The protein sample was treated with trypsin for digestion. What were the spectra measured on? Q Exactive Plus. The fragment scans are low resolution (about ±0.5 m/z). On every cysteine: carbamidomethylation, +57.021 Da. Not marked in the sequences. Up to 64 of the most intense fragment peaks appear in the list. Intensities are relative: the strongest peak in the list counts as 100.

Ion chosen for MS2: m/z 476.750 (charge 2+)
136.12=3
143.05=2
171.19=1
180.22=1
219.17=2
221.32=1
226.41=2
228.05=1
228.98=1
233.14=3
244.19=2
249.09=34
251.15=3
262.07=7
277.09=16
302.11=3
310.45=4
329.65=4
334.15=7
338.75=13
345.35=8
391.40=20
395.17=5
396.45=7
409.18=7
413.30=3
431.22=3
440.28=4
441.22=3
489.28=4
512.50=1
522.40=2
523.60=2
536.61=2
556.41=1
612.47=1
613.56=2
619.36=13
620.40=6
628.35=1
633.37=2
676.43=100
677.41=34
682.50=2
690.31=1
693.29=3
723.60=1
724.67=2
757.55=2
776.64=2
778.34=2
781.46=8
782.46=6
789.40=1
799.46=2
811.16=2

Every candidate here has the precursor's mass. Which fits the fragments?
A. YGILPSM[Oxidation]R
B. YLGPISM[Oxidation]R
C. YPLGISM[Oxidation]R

B fits best. Match counts for b and y ions: 8 for A, 13 for B and 7 for C.

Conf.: 99%
Explained peaks:
| m/z | ion |
|---|---|
| 249.09 | a2 |
| 277.09 | b2 |
| 334.15 | b3 |
| 338.75 | y6++ |
| 395.17 | y7++ |
| 409.18 | y3 |
| 413.30 | b4-H2O |
| 431.22 | b4 |
| 522.40 | y4 |
| 619.36 | y5 |
| 620.40 | y5 iso1 |
| 676.43 | y6 |
| 677.41 | y6 iso1 |
| 778.34 | b7 |